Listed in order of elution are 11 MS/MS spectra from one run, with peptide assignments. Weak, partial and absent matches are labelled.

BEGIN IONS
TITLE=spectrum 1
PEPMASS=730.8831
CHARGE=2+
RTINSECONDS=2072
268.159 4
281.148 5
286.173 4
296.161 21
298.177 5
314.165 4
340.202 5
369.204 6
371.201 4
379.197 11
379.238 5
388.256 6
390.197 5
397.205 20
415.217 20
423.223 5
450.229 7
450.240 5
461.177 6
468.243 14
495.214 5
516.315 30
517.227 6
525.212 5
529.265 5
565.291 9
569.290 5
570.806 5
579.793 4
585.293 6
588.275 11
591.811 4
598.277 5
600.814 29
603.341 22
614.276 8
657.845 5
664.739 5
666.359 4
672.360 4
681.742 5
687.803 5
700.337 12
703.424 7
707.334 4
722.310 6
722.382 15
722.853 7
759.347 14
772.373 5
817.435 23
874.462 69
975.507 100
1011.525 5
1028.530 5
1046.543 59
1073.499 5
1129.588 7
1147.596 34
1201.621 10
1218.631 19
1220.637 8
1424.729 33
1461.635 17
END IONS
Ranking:
- ELATATGDVSQIQK (confidence 0.99)
Peak assignments: 286.17 is a3, 296.16 is b3-18, 314.17 is b3, 388.26 is y3, 397.21 is b4-18, 415.22 is b4, 468.24 is b5-18, 516.32 is y4, 565.29 is y11-18(2+), 569.29 is b6-18, 600.81 is y12-18(2+), 603.34 is y5, 657.85 is y13-17(2+), 666.36 is y13(2+), 722.38 is precursor-17(2+), 759.35 is b8, 817.44 is y7, 874.46 is y8, 975.51 is y9, 1028.53 is y10-18, 1046.54 is y10, 1073.50 is b11, 1129.59 is y11-18, 1147.60 is y11, 1201.62 is y12-17, 1218.63 is y12

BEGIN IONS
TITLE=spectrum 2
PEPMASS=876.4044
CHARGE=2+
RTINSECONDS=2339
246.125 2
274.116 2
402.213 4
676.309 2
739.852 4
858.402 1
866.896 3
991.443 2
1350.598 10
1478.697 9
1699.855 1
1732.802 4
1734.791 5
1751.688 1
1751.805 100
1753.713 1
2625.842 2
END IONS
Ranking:
- C(cam)LKPC(cam)TVTVEEMER (confidence 0.60)
Peak assignments: 246.13 is a2, 402.21 is b3, 739.85 is y12(2+), 1350.60 is y11, 1478.70 is y12, 1751.81 is precursor

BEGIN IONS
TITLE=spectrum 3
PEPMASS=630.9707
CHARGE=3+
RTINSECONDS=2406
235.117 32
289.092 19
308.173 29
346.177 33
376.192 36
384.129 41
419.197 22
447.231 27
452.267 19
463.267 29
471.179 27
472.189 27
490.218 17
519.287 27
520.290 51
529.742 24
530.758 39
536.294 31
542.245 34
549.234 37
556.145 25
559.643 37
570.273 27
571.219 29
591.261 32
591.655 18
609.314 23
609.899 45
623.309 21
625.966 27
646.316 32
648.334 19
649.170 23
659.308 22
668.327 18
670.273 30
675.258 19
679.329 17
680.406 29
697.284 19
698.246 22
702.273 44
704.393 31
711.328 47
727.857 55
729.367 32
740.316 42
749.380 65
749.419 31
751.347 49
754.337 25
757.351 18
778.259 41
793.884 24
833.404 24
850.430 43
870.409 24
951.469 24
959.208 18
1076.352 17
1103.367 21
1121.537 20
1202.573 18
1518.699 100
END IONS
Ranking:
- SVSVPHM(ox)WTTTEGTSVR (confidence 0.90)
Peak assignments: 471.18 is HM(ox)W internal, 519.29 is y5, 648.33 is y6, 679.33 is y12-64(2+), 711.33 is y12(2+), 749.38 is y7, 751.35 is y13-17(2+), 833.40 is y8-17, 850.43 is y8, 951.47 is y9, 1518.70 is y13

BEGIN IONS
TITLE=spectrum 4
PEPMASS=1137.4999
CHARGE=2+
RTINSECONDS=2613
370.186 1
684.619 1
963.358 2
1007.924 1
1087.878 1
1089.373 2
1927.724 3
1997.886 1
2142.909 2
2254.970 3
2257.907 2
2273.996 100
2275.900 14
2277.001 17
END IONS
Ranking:
- LYGSAGGPPPEEGEEQGDKDEL (confidence 0.60)
Peak assignments: 1997.89 is y20, 2142.91 is b21, 2274.00 is precursor

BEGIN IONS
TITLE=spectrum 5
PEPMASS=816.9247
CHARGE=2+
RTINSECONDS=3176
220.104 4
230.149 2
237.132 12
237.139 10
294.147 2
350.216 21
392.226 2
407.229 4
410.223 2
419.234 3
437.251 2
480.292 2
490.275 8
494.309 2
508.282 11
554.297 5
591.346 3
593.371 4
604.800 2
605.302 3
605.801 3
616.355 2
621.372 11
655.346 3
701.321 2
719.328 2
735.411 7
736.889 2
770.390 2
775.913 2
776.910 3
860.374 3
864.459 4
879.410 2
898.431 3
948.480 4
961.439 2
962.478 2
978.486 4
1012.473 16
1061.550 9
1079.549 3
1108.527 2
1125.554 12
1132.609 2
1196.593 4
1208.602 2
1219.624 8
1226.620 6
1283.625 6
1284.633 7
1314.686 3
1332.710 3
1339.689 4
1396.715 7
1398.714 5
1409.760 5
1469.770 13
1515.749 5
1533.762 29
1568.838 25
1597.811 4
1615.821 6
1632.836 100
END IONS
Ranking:
- VHLSAINENTFLM(ox)K (confidence 0.99)
Peak assignments: 230.15 is y2-64, 237.13 is b2, 294.15 is y2, 350.22 is b3, 407.23 is y3, 419.23 is b4-18, 437.25 is b4, 480.29 is a5, 490.28 is b5-18, 508.28 is b5, 554.30 is y4, 591.35 is y5-64, 593.37 is a6, 604.80 is b11-18(2+), 605.30 is b11-17(2+), 605.80 is b11-17(2+) 13C, 621.37 is b6, 655.35 is y5, 735.41 is b7, 864.46 is b8, 898.43 is y7, 948.48 is y8-64, 978.49 is b9, 1012.47 is y8, 1061.55 is b10-18, 1079.55 is b10, 1108.53 is y9-17, 1125.55 is y9, 1196.59 is y10, 1208.60 is b11-18, 1219.62 is y11-64, 1226.62 is b11, 1283.63 is y11, 1284.63 is y11 13C, 1332.71 is y12-64, 1339.69 is b12, 1396.72 is y12, 1469.77 is y13-64, 1515.75 is y13-18, 1533.76 is y13, 1632.84 is precursor

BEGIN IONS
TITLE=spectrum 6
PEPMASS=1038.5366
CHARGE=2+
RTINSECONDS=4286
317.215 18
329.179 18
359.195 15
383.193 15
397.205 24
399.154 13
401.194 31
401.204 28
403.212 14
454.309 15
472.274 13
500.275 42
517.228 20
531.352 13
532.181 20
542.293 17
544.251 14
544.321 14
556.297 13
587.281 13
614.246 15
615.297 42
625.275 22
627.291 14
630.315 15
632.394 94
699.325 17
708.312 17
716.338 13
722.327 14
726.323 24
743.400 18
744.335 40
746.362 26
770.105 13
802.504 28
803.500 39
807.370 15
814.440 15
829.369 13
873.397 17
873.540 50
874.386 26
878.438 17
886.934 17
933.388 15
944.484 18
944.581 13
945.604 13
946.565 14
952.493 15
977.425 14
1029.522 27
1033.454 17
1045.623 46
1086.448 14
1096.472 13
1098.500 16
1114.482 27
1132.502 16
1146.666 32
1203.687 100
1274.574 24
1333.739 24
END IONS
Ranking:
- ATLDVDEEGTTAAAVTTIGIK (confidence 0.99)
Peak assignments: 317.22 is y3, 383.19 is b4-18, 401.20 is b4, 472.27 is a5, 500.28 is b5, 531.35 is y5, 615.30 is b6, 632.39 is y6, 726.32 is b7-18, 744.34 is b7, 802.50 is y8, 873.40 is b8, 873.54 is y9, 886.93 is y18-18(2+), 944.58 is y10, 952.49 is y19(2+), 1029.52 is precursor-18(2+), 1045.62 is y11, 1114.48 is b11-18, 1132.50 is b11, 1146.67 is y12, 1203.69 is y13, 1274.57 is b13

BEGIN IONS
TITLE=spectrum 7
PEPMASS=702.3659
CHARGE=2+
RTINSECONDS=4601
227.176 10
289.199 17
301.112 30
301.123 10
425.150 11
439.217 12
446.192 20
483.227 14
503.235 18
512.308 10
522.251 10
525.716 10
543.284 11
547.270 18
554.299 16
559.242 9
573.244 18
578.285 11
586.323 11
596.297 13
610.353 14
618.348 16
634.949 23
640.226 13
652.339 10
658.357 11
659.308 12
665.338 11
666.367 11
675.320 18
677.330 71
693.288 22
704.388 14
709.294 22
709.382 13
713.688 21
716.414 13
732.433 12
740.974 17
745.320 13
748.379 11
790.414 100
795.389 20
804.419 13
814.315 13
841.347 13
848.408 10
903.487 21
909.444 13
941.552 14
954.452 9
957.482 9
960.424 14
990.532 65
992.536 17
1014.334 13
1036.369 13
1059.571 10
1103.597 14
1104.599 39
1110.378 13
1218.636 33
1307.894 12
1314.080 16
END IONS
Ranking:
- GQDLSLIMEEIR (confidence 0.99)
Peak assignments: 301.11 is b3, 483.23 is b5-18, 596.30 is b6-18, 659.31 is y5-18, 665.34 is y11-17(2+), 677.33 is y5, 709.38 is b7-18, 790.41 is y6, 903.49 is y7, 990.53 is y8, 1103.60 is y9, 1218.64 is y10

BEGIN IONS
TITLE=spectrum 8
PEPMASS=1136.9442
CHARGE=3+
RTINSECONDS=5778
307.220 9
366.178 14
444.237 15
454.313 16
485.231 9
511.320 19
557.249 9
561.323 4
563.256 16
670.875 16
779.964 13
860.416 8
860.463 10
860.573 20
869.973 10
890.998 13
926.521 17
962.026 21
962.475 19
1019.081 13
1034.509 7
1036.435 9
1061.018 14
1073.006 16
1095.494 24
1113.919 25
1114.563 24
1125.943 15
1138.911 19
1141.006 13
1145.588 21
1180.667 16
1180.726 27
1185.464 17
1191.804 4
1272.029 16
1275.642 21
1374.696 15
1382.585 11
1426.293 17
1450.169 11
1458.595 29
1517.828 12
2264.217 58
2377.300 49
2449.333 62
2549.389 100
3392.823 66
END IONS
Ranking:
- RVVVPLGYTDPQLGQDIALVELATPVTWSDR (confidence 0.60)
Peak assignments: 454.31 is b4, 563.26 is y4, 860.42 is y7, 962.03 is b18(2+), 1145.59 is y10, 2264.22 is b21, 2377.30 is b22, 2549.39 is b24

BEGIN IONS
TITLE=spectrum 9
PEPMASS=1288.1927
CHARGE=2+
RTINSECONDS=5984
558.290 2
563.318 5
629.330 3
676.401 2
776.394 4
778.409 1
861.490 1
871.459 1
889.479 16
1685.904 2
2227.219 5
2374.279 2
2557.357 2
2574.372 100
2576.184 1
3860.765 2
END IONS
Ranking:
- AEFPLAFIPELNSQVLELPYVGK isolated at M+1 (confidence 0.90)
Peak assignments: 558.29 is b5, 563.32 is y5, 629.33 is b6, 676.40 is y6, 776.39 is b7, 871.46 is b8-18, 889.48 is b8, 1685.90 is y15, 2227.22 is y20, 2374.28 is y21, 2574.37 is precursor

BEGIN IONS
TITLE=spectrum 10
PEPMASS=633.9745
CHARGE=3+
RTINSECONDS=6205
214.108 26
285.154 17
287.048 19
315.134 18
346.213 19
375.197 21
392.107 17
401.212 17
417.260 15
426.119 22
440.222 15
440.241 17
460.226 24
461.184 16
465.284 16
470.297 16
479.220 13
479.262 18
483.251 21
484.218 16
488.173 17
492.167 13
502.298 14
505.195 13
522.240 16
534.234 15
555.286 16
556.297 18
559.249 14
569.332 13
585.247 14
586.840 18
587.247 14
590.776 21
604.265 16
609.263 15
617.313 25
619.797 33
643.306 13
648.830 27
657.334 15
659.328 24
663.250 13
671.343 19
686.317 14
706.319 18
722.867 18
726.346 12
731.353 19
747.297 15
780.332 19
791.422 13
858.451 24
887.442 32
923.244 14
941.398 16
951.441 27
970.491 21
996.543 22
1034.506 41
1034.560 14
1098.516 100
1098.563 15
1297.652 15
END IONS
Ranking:
- VDGNAFVVFGVM(ox)EDEKK (confidence 0.60)
Peak assignments: 587.25 is b6-17, 590.78 is y10-17(2+), 604.27 is b6, 648.83 is y11(2+), 686.32 is b7-17, 731.35 is y6-64, 887.44 is y8-64, 951.44 is y8, 1098.52 is y9

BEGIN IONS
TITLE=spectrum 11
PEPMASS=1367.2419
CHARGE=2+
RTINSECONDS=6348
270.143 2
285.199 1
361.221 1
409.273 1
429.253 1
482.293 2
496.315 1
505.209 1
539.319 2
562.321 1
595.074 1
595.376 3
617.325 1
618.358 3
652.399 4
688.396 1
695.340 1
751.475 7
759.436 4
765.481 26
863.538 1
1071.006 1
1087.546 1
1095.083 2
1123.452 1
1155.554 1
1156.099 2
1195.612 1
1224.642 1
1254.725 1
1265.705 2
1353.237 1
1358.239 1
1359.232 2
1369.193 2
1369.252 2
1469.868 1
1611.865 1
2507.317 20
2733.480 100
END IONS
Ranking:
- ILPTAVGLPMEFSLYTAAVAAASVNVK (confidence 0.90)
Peak assignments: 270.14 is PTA internal, 496.32 is b5, 505.21 is PMEF internal, 539.32 is PTAVGL internal, 595.38 is b6, 652.40 is b7, 688.40 is y7, 759.44 is y8, 765.48 is b8, 1358.24 is precursor-18(2+), 1611.87 is y16, 2507.32 is y25, 2733.48 is precursor

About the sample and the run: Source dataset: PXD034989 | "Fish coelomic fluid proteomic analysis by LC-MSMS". The sample was digested using trypsin. The instrument used was timsTOF Pro.